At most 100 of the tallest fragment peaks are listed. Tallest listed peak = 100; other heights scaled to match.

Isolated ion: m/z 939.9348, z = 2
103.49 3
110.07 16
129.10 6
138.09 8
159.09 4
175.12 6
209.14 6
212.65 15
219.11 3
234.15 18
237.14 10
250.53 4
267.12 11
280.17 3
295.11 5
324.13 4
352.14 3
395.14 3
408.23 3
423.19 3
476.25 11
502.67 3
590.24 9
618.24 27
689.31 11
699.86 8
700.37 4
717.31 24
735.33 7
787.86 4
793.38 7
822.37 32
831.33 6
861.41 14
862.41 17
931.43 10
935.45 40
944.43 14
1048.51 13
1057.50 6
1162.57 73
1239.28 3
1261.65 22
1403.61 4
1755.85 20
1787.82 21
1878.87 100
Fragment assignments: 175.12 = y1 +R, 476.25 = y4 +ETA, 735.33 = y7 +SGD, 822.37 = y8 +S, 935.45 = y9 +I, 1048.51 = y10 +I, 1162.57 = y11 +N, 1261.65 = y12 +V, 699.86 = y13^2 +H, 295.11 = b2 +YM, 352.14 = b3 +G, 618.24 = b5 +EH, 717.31 = b6 +V, 831.33 = b7 +N, 944.43 = b8 +I, 1057.50 = b9 +I, 1403.61 = b13, 267.12 = a2, 324.13 = a3, 590.24 = a5, 689.31 = a6, 931.43 = precursor-NH3^2, 1878.87 = precursor, 209.14 = int. HV-CO, 237.14 = int. HV, 110.07 = imm(H)
Matches:
- YMGEHVNIISSGDETAR (prob. 99%)
Formula: C78H123N23O29S; Matched intensity: 74%; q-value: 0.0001; Source protein: Glutamate racemase 1 (racE, P94556); Protein's organism: Bacillus subtilis; Observed mass: 1877.855 Da

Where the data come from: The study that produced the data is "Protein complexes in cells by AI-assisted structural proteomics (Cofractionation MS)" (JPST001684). Origin (species): Bacillus subtilis subsp. subtilis str. 168. Conditions of this sample: strain: 168. Protease used: trypsin. The instrument was Q Exactive.